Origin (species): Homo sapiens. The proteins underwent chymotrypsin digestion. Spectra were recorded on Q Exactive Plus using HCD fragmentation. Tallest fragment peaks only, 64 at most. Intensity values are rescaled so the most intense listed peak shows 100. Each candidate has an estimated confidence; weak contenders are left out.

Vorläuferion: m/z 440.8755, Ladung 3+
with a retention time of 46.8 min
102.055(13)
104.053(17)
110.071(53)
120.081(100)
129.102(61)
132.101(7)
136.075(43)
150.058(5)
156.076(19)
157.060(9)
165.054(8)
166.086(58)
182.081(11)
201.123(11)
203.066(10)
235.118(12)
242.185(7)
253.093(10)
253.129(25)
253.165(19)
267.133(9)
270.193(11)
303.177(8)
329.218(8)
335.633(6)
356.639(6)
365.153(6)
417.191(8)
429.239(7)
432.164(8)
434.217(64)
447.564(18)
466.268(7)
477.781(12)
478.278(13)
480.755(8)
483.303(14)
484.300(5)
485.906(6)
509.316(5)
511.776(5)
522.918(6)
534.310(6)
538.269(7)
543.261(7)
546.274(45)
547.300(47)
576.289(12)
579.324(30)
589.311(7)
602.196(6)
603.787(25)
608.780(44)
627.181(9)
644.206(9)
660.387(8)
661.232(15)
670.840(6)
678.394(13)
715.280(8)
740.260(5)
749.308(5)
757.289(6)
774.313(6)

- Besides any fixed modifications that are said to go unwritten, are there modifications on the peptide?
  Yes. On the peptide: carbamidomethylation on C3.

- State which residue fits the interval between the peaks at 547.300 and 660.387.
  The separation is 113.087, consistent with leucine or isoleucine (L/I) at residue mass 113.084.

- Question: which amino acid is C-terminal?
  Residue: methionine (M).

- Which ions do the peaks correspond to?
  434.22: y3, 547.30: y4, 546.27: y8 2+, 603.79: y9 2+, 104.05: immonium M, 661.23: b5, 644.21: b5-NH3, 432.16: DC[Carbamidomethyl]R internal, 660.39: y5, 417.19: y3-NH3, 774.31: b6, 757.29: b6-NH3, 150.06: y1

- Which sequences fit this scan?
  NDC[Carbamidomethyl]RDIIQRM
Match confidence: 99%
Runners-up: none in contention